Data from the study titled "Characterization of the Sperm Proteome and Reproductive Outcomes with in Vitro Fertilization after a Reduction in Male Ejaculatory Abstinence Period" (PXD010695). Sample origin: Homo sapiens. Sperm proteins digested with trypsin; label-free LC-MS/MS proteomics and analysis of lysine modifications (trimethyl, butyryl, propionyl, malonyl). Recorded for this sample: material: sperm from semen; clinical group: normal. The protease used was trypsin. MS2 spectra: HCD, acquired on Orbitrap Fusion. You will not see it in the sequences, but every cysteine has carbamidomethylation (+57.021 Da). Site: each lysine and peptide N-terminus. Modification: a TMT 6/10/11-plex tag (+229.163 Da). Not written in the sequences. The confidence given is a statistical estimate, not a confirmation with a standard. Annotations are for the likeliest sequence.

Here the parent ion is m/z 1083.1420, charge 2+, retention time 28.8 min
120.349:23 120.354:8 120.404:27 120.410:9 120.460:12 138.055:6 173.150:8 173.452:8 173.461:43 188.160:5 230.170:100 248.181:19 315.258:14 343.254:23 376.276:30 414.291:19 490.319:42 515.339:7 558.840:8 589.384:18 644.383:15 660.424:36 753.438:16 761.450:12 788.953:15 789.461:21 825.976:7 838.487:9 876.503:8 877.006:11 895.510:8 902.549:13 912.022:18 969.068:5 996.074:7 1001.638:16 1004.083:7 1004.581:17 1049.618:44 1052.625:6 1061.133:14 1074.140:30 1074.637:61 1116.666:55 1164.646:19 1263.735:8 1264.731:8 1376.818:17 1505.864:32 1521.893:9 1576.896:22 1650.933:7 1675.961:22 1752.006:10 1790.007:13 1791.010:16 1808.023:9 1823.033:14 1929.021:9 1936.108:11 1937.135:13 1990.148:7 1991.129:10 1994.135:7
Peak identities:
376.276 → y1+
490.319 → y2+
589.384 → y3+
660.424 → y4+
789.461 → y5+
902.549 → y6+
1049.618 → y7+
1164.646 → y8+
1521.893 → y9+
761.450 → y9++
1650.933 → y10+
825.976 → y10++
1752.006 → y11+
876.503 → y11++
1823.033 → y12+
912.022 → y12++
343.254 → b1+
414.291 → b2+
515.339 → b3+
644.383 → b4+
1001.638 → b5+
1116.666 → b6+
558.840 → b6++
1263.735 → b7+
1376.818 → b8+
1505.864 → b9+
753.438 → b9++
1576.896 → b10+
788.953 → b10++
1675.961 → b11+
838.487 → b11++
1790.007 → b12+
895.510 → b12++
315.258 → a1+
1074.140 → parent-H2O++
1074.637 → parent-NH3++
230.170 → intact tag
877.006 → y11++ M+1
1264.731 → b7+ M+1
1791.010 → b12+ M+1
Proposed peptides:
* IATEKDFLEAVNK (prob. 99%)
Elemental formula: C90[13C]12H168N19[15N]3O28
Cleavages seen: 12 of 12
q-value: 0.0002
Protein: 26S proteasome regulatory subunit 7 (PSMC2, P35998)
Residues: 403-415
Order not shown by the fragments: none